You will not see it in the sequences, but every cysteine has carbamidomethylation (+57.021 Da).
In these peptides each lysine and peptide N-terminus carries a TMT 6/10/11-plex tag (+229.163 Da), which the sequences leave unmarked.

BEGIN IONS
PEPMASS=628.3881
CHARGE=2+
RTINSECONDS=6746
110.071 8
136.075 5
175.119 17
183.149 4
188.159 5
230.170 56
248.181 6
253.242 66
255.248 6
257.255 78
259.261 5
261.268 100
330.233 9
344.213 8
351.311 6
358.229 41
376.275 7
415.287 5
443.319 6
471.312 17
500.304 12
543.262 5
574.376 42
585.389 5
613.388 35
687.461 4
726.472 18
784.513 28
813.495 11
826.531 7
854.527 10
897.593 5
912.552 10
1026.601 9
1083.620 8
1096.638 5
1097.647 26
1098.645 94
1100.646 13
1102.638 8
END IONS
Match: NVGLIQLNR (very high, 99%)
Modifications: only the fixed ones | Formula: C52[13C]4H99N16[15N]O15 | Matched intensity: 23% | Bonds covered: 7 of 8 | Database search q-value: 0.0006 | Taxon: Mytilus galloprovincialis | Neutral mass: 1254.762 Da
Annotation:
175.119	y1
813.495	y7
344.213	b1
500.304	b3
613.388	b4
726.472	b5
854.527	b6
415.287	a2
585.389	a4
826.531	a6
230.170	intact tag

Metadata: Origin (species): Mytilus galloprovincialis. The sample: run type: fraction series; material: gills; mixed conditions: control, solvent control (acetone) and TDCPP 10 µg/L at 7 and 28 days; extract: high pH reversed-phase peptide fraction; fraction: fraction 7. The proteins underwent trypsin digestion. Instrument for these spectra: LTQ Orbitrap Elite.